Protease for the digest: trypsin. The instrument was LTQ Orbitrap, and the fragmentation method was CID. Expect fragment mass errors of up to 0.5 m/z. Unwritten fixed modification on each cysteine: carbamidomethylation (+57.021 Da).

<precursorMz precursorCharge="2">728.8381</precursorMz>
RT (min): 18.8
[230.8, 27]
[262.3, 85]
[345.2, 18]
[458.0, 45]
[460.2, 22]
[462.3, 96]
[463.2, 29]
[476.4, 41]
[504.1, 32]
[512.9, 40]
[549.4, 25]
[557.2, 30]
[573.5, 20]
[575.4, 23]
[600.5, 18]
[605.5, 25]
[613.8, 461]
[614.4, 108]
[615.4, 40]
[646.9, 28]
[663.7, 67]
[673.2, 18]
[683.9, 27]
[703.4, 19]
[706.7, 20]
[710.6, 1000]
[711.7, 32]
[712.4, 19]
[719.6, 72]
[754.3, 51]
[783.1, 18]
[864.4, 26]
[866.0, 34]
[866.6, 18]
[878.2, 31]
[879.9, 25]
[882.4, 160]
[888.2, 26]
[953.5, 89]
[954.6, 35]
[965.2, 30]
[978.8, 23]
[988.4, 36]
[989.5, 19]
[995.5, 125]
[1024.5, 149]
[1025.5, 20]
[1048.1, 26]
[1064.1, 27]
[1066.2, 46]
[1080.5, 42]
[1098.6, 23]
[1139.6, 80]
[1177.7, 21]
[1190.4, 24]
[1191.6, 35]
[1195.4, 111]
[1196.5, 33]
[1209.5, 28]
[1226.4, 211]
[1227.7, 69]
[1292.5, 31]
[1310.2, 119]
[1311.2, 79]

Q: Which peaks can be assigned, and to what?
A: 262.3: y(2) +DK, 462.3: y(4) +AE, 754.3: y(6) +YE, 882.4: y(7) +K, 953.5: y(8) +A, 1024.5: y(9) +A, 512.9: y(9)^2, 1139.6: y(10) +D, 1226.4: y(11) +S, 613.8: y(11)^2, 504.1: b(5), 575.4: b(6) +A, 703.4: b(7) +K, 995.5: b(9) +YE, 1195.4: b(11) +AE, 864.4: y(7)-18, 1209.5: y(11)-17, 557.2: b(6)-18, 1292.5: b(12)-18, 476.4: a(5), 463.2: y(4) iso1, 954.6: y(8) iso1, 1025.5: y(9) iso1, 1196.5: b(11) iso1

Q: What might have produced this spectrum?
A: MVSDAAKYEAEDK (prob. 99%)

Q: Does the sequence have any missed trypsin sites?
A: 1 left uncut: after K7.

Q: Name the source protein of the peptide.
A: Heat shock 70 kDa protein 4 (P11145), residues 521 to 533; number of other genes with the same peptide: 1.

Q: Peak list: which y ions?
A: y2, y4, y6, y7, y8, y9, y10 and y11.

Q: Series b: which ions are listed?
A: b5, b6, b7, b9 and b11.